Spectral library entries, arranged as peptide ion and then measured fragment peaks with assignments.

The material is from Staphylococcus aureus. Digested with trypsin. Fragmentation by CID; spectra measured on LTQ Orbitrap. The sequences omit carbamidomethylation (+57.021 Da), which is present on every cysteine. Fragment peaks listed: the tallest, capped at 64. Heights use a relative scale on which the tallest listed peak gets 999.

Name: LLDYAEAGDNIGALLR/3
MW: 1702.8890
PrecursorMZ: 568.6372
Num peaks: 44
199.181 12 a2
227.176 20 b2
288.204 41 y2
321.719 13 y6++
342.203 16 b3
358.137 16 AGDN internal
401.288 89 y3
443.226 16
464.765 23 y9++
472.325 74 y4
477.272 11 a4
491.771 20 y10-NH3++
500.284 106 y10++
505.267 30 b4
529.347 999 y5
531.741 40
556.768 16
556.960 22
574.287 113
576.304 40 b5
579.279 16
588.284 523
600.324 19 y12++
608.283 12
616.795 58
642.432 33 y6
643.801 12
652.313 48
681.856 12 y13++
705.347 140 b6
708.856 50
730.364 21 y14-H2O++
730.859 52 y14-NH3++
739.370 49 y14++
756.474 15 y7
765.398 30
776.384 61 b7
833.406 12 b8
948.433 24 b9
949.396 29
1044.466 18 b10-H2O
1045.459 18 b10-NH3
1062.476 242 b10
1303.619 18 b13
Est. probability: 99%

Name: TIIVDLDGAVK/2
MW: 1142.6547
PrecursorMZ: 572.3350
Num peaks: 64
167.020 30
178.053 18
187.144 139 a2
208.046 22
210.026 223
212.021 21
215.139 172 b2
273.529 15
314.225 15
328.224 114 b3
344.099 21
360.044 98
360.991 176
361.046 100
362.039 99
374.241 38 y4
396.167 22
399.295 16 a4
404.032 29
406.028 18
420.028 38
421.060 20
427.292 68 b4
465.270 121 y9++
489.268 59 y5
501.215 22
501.282 388
537.233 21
538.106 32
542.322 32 b5
543.243 16
553.696 23
554.014 61
554.071 62
555.009 17
555.055 41
555.132 75
556.031 118
556.117 64
557.710 29
560.238 16
560.894 16
562.702 210
562.793 24
563.287 27
563.333 26 prec-H2O++
563.678 56
563.804 16
565.577 25
565.907 22
602.353 34 y6
607.772 22
608.276 23
655.401 20 b6
701.314 33
717.379 237 y7
748.401 55
770.431 26 b7
816.448 331 y8
898.491 21 b9
929.531 999 y9
933.389 49
997.558 57 b10
1060.328 21
Est. probability: 99%